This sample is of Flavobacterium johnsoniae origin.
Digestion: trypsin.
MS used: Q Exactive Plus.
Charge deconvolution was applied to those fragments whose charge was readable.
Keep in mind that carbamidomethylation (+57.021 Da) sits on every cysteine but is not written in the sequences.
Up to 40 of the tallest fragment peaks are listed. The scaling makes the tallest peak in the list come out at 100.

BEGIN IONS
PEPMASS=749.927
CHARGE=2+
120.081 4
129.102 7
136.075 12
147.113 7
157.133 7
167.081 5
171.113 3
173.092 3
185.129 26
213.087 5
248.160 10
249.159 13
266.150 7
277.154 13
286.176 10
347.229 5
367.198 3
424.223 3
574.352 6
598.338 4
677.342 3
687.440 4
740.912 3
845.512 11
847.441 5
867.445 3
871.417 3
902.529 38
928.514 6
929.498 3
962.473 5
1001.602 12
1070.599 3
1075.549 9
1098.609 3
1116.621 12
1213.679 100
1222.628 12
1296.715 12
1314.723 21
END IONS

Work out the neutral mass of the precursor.
Result 1497.839 Da; calc: (m/z − 1.00728) × 2.

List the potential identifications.
LATPS(+27.99)VGGTINIVTK (fairly confident, 90%)

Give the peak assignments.
y12 1213.679
y9 902.529
b2 185.129
y13 1314.723
y11 1116.621
y13-H2O 1296.715
y10 1001.602
y8 845.512
b3 286.176
y2 248.160
a2 157.133
y1 147.113
y1-H2O 129.102
y5 574.352
internal PS(+27.99) 213.087
y3 347.229
y12-H2O^2 598.338
y6 687.440
internal AT 173.092
y11-H2O 1098.609

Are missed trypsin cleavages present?
Zero.